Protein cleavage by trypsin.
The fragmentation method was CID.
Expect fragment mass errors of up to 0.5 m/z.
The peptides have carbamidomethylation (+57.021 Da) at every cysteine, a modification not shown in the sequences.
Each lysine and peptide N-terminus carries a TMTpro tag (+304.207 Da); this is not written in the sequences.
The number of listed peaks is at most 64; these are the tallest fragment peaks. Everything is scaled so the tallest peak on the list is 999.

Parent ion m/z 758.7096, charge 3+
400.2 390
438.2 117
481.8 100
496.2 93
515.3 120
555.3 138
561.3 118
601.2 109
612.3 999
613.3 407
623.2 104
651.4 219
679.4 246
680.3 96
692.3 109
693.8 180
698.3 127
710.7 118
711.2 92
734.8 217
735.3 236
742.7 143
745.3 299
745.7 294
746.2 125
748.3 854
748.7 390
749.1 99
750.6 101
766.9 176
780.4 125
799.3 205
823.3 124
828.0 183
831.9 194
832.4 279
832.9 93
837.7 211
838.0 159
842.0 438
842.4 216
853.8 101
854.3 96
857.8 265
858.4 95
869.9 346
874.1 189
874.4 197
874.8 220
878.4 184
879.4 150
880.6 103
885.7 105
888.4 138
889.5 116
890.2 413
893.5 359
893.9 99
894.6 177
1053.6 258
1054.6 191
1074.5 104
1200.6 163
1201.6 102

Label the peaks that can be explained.
y3 400.2, y4 515.3, y5 612.3, y7 888.4, y9 1074.5, y12 2+ 748.3, b3 679.4, b4 780.4, b5 893.5, b6 1053.6, b7 1200.6, b9 2+ 693.8, b11 2+ 832.4, a3 651.4, y5 M+1 613.3, b3 M+1 680.3, b6 M+1 1054.6, b7 M+1 1201.6

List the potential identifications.
FQVTLCFGEEFPDPQR
Certainty: near certain, 99%

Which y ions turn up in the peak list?
y3, y4, y5, y7, y9 and y12.